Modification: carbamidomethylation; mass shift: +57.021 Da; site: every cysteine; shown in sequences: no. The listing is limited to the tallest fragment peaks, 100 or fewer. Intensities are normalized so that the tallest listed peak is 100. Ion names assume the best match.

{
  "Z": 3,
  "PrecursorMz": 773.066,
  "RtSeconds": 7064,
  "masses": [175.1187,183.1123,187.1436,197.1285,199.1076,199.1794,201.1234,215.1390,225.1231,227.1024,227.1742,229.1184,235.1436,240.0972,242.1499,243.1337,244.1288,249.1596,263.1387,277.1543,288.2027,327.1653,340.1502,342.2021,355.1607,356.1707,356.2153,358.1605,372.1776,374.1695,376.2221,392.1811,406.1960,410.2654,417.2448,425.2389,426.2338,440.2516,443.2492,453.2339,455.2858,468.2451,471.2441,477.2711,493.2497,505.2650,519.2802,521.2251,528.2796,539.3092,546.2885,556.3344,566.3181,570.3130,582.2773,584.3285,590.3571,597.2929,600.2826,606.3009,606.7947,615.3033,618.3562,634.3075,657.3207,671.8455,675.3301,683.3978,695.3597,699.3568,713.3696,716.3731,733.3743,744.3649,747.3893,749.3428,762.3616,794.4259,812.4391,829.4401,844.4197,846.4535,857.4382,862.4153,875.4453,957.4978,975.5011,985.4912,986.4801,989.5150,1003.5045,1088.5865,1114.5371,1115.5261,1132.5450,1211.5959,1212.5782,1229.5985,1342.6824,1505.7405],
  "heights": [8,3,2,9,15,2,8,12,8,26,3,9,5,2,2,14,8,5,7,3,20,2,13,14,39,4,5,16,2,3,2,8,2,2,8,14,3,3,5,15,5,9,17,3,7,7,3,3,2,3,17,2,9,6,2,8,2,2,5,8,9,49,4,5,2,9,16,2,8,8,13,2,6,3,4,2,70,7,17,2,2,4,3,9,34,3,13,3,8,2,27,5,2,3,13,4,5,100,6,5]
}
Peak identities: 175.1187: y1, 288.2027: y2, 417.2448: y3, 546.2885: y4, 675.3301: y5, 762.3616: y6, 875.4453: y7, 1003.5045: y8, 1132.5450: y9, 1229.5985: y10, 615.3033: y10^2, 1342.6824: y11, 671.8455: y11^2, 1505.7405: y12, 243.1337: b2, 358.1605: b3, 471.2441: b4, 584.3285: b5, 713.3696: b6, 812.4391: b7, 975.5011: b8, 1088.5865: b9, 528.2796: y4-H2O, 657.3207: y5-H2O, 857.4382: y7-H2O, 985.4912: y8-H2O, 986.4801: y8-NH3, 493.2497: y8-H2O^2, 1114.5371: y9-H2O, 1115.5261: y9-NH3, 1211.5959: y10-H2O, 1212.5782: y10-NH3, 606.3009: y10-H2O^2, 606.7947: y10-NH3^2, 225.1231: b2-H2O, 340.1502: b3-H2O, 453.2339: b4-H2O, 566.3181: b5-H2O, 695.3597: b6-H2O, 794.4259: b7-H2O, 957.4978: b8-H2O, 215.1390: a2, 443.2492: a4, 556.3344: a5, 183.1123: internal-LS-H2O, 199.1076: internal-PE-CO, 199.1794: internal-IL-CO, 201.1234: internal-LS, 227.1024: internal-PE, 227.1742: internal-IL, 229.1184: internal-LD, 235.1436: internal-VY-CO, 242.1499: internal-QL, 249.1596: internal-YL-CO, 263.1387: internal-VY, 277.1543: internal-YL, 342.2021: internal-LDI, 355.1607: internal-PEQ, 356.2153: internal-ILE, 372.1776: internal-EEL, 374.1695: internal-EVY-H2O, 376.2221: internal-VYL, 392.1811: internal-EVY, 455.2858: internal-LDIL, 468.2451: internal-LPEQ, 505.2650: internal-LEVY
Proposed peptides:
1) ELDILEVYLPEQLSEEELR, almost certain, 99%
PTMs: none; Calculated monoisotopic mass: 2316.1737 Da; Matched intensity: 86%; Bond coverage: 17 of 18; From protein: Uncharacterized protein YqeY (yqeY, P54464); Order taken from the database: E1-L2

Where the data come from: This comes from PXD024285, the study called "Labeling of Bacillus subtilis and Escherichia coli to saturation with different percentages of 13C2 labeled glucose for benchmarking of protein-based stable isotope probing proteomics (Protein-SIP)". The study covers Escherichia coli and Bacillus subtilis subsp. subtilis 6051-HGW. Sample conditions: strain: ATCC 6051; material: cells; medium: Bacillus minimal medium with glucose; treatment: glucose-2-13C labeling; dose: 0% 13C2 glucose (natural abundance). The peptides result from digestion with trypsin. Tandem mass spectra were obtained on Q Exactive Plus by means of HCD fragmentation.